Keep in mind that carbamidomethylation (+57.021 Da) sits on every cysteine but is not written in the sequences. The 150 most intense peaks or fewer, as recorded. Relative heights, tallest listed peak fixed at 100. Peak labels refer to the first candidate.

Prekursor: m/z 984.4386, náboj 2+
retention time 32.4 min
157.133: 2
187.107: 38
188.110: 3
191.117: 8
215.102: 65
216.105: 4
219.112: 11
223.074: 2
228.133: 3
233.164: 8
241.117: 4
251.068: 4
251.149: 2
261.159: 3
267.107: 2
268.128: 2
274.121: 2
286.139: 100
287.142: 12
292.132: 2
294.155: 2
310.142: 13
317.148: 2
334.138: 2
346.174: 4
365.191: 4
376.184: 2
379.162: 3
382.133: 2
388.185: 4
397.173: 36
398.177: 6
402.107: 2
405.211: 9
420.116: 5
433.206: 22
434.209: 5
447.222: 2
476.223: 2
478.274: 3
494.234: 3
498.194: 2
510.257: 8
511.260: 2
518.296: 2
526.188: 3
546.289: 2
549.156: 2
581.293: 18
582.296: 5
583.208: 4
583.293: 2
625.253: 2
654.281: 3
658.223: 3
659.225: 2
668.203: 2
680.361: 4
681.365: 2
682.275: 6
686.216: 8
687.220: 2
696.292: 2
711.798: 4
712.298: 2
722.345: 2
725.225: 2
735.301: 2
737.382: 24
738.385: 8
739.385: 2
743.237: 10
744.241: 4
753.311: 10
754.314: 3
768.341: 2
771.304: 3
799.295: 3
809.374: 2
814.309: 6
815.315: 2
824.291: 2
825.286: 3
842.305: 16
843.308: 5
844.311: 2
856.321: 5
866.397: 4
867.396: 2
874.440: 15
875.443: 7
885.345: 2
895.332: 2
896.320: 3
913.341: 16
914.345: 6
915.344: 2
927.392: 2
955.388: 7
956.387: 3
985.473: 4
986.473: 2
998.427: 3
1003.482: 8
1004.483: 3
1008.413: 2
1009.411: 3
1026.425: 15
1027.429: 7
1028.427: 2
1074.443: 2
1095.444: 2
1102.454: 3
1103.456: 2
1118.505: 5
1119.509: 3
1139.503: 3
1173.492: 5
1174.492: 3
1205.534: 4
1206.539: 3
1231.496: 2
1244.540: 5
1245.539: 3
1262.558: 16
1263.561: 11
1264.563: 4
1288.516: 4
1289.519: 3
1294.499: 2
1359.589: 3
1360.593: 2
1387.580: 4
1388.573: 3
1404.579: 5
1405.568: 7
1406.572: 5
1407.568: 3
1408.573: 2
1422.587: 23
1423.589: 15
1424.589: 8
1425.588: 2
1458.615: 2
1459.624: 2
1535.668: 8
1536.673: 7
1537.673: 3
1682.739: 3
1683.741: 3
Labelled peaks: {"310.14": "y2", "397.17": "y3", "510.26": "y4", "581.29": "y5", "680.36": "y6", "737.38": "y7", "874.44": "y8", "1003.48": "y9", "1118.51": "y10", "1205.53": "y11", "1262.56": "y12", "1422.59": "y13", "711.80": "y13++", "1535.67": "y14", "768.34": "y14++", "1682.74": "y15", "215.10": "b2", "286.14": "b3", "433.21": "b4", "546.29": "b5", "1231.50": "b11", "1288.52": "b12", "1387.58": "b13", "1458.62": "b14", "292.13": "y2-H2O", "379.16": "y3-H2O", "1244.54": "y12-H2O", "1404.58": "y13-H2O", "1405.57": "y13-NH3", "268.13": "b3-H2O", "187.11": "a2", "405.21": "a4", "518.30": "a5", "1359.59": "a13", "191.12": "int. AF-CO", "219.11": "int. AF", "223.07": "int. SM[Dioxidation]-CO", "228.13": "int. GVA", "233.16": "int. FI-CO", "251.07": "int. SM[Dioxidation]", "261.16": "int. FI", "267.11": "int. EH", "274.12": "int. IC", "294.16": "int. HGV", "365.19": "int. HGVA", "382.13": "int. DEH", "420.12": "int. CGSD", "188.11": "a2 iso1", "216.11": "b2 iso1", "287.14": "b3 iso1", "398.18": "y3 iso1", "434.21": "b4 iso1", "511.26": "y4 iso1", "582.30": "y5 iso1", "681.37": "y6 iso1", "712.30": "y13++ iso1", "738.39": "y7 iso1", "739.39": "y7 iso2", "875.44": "y8 iso1", "1004.48": "y9 iso1", "1119.51": "y10 iso1", "1206.54": "y11 iso1", "1245.54": "y12-H2O iso1", "1263.56": "y12 iso1", "1264.56": "y12 iso2", "1289.52": "b12 iso1", "1360.59": "a13 iso1", "1388.57": "b13 iso1", "1406.57": "y13-NH3 iso1", "1407.57": "y13-NH3 iso2", "1408.57": "y13-NH3 iso3", "1423.59": "y13 iso1", "1424.59": "y13 iso2", "1425.59": "y13 iso3", "1459.62": "b14 iso1", "1536.67": "y14 iso1", "1537.67": "y14 iso2", "1683.74": "y15 iso1"}
Peptide call: DVAFICGSDEHGVAISM[Dioxidation]K, probability 90%
Mods: dioxidation on M17
Precursor mass error: -7.0 ppm
Intensity explained: 72%
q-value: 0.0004
From protein: Methionine--tRNA ligase (metG, A5FLM7)
Protein's organism: Flavobacterium johnsoniae

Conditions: Organism: Flavobacterium johnsoniae UW101. Conditions of this sample: strain: UW101; material: soluble fraction; extract: SDS-PAGE gel bands, trypsin digest. Proteolytic enzyme: trypsin. Run on Orbitrap Fusion Lumos.